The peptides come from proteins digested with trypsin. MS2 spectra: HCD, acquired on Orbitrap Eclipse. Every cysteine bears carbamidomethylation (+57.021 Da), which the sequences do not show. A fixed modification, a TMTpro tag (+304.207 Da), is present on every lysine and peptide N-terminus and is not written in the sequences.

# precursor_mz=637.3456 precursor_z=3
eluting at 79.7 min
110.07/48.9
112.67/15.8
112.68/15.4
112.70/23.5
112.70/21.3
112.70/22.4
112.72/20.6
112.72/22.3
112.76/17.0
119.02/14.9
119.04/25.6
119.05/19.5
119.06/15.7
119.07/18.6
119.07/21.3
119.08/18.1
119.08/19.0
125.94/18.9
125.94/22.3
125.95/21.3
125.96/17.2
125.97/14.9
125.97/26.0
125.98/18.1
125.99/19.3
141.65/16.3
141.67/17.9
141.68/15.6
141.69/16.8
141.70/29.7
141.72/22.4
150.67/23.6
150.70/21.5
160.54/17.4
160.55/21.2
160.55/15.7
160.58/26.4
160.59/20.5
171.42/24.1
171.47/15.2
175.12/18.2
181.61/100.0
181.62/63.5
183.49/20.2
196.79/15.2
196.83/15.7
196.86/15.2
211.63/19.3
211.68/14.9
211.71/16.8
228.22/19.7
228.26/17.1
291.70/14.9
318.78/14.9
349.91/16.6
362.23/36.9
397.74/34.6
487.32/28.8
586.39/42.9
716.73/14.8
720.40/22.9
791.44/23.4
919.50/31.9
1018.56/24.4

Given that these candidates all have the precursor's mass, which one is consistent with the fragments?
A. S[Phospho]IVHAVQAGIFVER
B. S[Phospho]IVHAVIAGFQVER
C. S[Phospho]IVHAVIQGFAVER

A

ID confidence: 99%
Peak labels: 110.07 is Imm-H | 175.12 is y1 | 362.23 is b4-H3PO4^2 | 397.74 is b5-H3PO4^2 | 487.32 is b2-H3PO4 | 586.39 is b3-H3PO4 | 720.40 is y6 | 791.44 is y7 | 919.50 is y8 | 1018.56 is y9